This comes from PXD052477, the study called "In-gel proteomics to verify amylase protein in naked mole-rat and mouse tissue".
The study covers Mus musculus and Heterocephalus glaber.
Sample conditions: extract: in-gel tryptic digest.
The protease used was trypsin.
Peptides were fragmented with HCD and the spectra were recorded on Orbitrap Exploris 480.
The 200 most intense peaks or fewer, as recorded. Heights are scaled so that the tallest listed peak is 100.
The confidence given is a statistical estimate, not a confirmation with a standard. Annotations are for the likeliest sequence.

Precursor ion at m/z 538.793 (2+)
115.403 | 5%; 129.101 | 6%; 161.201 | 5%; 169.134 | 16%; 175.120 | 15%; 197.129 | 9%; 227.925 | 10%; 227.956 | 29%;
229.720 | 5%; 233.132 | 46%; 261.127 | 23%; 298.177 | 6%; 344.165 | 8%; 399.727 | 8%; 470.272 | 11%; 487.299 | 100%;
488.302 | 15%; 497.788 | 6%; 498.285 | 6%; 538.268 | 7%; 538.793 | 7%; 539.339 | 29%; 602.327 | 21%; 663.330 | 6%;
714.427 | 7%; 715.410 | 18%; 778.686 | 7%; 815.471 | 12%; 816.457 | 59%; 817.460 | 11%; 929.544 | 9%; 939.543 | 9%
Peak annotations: 487.299 is y4, 816.457 is y7, 233.132 is a2, 261.127 is b2, 602.327 is y5, 715.410 is y6, 488.302 is y4 iso1, 175.120 is y1, 817.460 is y7 iso1, 470.272 is y4-NH3, 197.129 is b2-CH4SO, 929.544 is y8, 344.165 is b3-H2O, 399.727 is y7-H2O 2+, 538.793 is p 2+, 298.177 is b3-CH4SO
Likeliest peptide: M[Oxidation]LTIN[Deamidated]PSKR - 99%
PTMs: oxidation on M1 and deamidation on N5
Formula: C45H81N13O15S
Matched intensity: 69%
Bonds covered: 6 of 8
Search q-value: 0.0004
Observed mass: 1075.571 Da
Order not shown by the fragments: P6-K8